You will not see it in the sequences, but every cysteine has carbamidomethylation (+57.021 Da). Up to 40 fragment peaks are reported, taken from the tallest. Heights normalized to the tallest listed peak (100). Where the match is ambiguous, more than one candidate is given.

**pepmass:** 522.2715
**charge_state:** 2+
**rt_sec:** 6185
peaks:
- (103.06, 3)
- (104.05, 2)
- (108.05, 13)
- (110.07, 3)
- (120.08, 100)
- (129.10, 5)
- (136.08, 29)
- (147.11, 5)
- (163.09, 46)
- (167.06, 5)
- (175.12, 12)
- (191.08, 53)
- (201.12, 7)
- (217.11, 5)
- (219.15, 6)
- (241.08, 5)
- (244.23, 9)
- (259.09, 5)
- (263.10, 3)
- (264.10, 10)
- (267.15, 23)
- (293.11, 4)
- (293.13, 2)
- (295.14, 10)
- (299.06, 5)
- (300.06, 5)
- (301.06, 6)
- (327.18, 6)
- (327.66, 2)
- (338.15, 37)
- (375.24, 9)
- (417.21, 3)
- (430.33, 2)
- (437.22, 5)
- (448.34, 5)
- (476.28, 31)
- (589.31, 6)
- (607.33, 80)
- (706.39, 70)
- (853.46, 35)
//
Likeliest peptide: (carb)-FFVMTSLR
Estimated confidence: confident, 99%
Formula: C48H74N12O12S
Theoretical neutral mass: 1042.5270 Da
Error: +1.4 ppm
Share of listed intensity explained: 73%
Protein: Tricarboxylate transport protein, mitochondrial (SLC25A1, P53007)
Protein positions: 199-206
Measured neutral mass: 1042.528 Da
Residues the ladder does not order: S6-L7
Fragment annotation:
immonium M: 104.05
immonium F: 120.08
a1: 163.09
y1: 175.12
b1: 191.08
int. SL: 201.12
b2: 338.15
y3: 375.24
b3: 437.22
y4: 476.28
y5-H2O: 589.31
y5: 607.33
y6: 706.39
y7: 853.46

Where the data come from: Sample species: Homo sapiens. Recorded for this sample: material: kidney tissue; method: LC-MS/MS, Q Exactive HF. Digestion of the proteins employed trypsin. Fragmentation technique: HCD.